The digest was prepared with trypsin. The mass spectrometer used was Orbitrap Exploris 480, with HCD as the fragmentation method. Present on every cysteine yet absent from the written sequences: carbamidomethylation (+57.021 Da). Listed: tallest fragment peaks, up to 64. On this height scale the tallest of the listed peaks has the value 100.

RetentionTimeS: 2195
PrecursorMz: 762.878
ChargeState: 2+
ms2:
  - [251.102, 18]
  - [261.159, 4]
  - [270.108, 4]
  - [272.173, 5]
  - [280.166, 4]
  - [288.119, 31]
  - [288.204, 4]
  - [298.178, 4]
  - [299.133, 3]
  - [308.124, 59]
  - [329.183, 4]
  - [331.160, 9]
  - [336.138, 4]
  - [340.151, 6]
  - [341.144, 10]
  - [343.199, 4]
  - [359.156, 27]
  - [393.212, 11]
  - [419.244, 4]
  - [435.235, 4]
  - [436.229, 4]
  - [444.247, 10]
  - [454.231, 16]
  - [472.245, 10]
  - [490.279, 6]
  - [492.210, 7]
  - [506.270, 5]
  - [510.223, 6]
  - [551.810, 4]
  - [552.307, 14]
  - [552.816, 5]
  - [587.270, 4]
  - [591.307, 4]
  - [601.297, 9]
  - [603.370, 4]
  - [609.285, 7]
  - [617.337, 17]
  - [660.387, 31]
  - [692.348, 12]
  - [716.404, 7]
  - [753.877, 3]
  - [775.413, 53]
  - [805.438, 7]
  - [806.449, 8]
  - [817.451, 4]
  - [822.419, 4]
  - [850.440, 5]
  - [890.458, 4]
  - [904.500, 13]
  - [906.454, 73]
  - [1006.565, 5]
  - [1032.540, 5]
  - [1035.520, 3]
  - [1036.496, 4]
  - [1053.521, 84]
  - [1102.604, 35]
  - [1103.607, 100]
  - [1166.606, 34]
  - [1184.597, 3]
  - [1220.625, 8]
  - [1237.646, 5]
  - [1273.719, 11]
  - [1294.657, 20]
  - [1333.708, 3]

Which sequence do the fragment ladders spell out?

Converting the precursor at m/z 762.878 (2+) to neutral mass gives 1523.741 Da.

y ladder (C-terminus first), start = water + proton (19.018):
y2 288.204: +269.186 = tentatively L/I + R, order unknown
y3 419.244: +131.040 = M
y4 490.279: +71.035 = A
y5 603.370: +113.091 = L/I
y6 660.387: +57.017 = G
y7 775.413: +115.026 = tentatively D
y8 906.454: +131.041 = M
y9 1053.521: +147.067 = F
y10 1166.606: +113.085 = L/I
y11 1237.646: +71.040 = A
y12 1294.657: +57.011 = G
The gap from the last y ion to the whole peptide (MH+) is 230.09, which corresponds to tentatively E + T, or M + V, order unknown

b series | from N-terminus | start H+ (1.007):
b? 288.119: +287.112 = tentatively T + W, order unknown
b? 359.156: +71.037 = A
b? 472.245: +113.089 = L/I

So far the sequence reads [230.09 Da]GALFM[115.026 Da]GLAM[269.186 Da], with masses in place of the unread parts. I and L are not distinguished.

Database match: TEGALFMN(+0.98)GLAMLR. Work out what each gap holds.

230.09 = TE (calculated 230.090)
115.026 = N(+0.98) (calculated 115.027)
269.186 = LR (calculated 269.185)
Peptide mass: 1523.748 Da (calculated).

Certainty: 99%
Interpreted peaks:
m/z 288.20: y2 +LR
m/z 419.24: y3 +M
m/z 490.28: y4 +A
m/z 603.37: y5 +L
m/z 660.39: y6 +G
m/z 775.41: y7 +N(+0.98)
m/z 906.45: y8 +M
m/z 1053.52: y9 +F
m/z 1166.61: y10 +L
m/z 1237.65: y11 +A
m/z 1294.66: y12 +G
m/z 288.12: b3 +TEG
m/z 359.16: b4 +A
m/z 472.25: b5 +L
m/z 1036.50: y9-NH3
m/z 1220.63: y11-NH3
m/z 270.11: b3-H2O
m/z 341.14: b4-H2O
m/z 454.23: b5-H2O
m/z 601.30: b6-H2O
m/z 331.16: a4
m/z 444.25: a5
m/z 753.88: p-H2O^2+
m/z 261.16: internal LF